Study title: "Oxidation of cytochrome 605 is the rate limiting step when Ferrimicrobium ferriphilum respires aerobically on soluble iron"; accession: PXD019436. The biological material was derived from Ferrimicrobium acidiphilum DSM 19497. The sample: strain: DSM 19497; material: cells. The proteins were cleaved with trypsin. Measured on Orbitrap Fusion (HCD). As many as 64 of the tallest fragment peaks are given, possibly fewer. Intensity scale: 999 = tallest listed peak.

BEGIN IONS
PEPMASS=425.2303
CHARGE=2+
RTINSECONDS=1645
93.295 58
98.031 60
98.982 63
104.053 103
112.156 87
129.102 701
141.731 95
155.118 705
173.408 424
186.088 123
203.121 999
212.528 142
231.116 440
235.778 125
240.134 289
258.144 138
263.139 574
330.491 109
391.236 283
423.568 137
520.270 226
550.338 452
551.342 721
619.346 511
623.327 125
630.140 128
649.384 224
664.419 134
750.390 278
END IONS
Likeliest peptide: VMVEKPF, probability 0.99
Explained intensity: 43%
Bond coverage: 4 of 6
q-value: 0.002
Organism: Ferrimicrobium acidiphilum
Measured neutral mass: 848.446 Da
Ions assigned: M immonium 104.053 | a2 203.121 | b2 231.116 | internal EK-H2O 240.134 | internal EK 258.144 | y2 263.139 | y3 391.236 | y5 619.346 | y6 750.390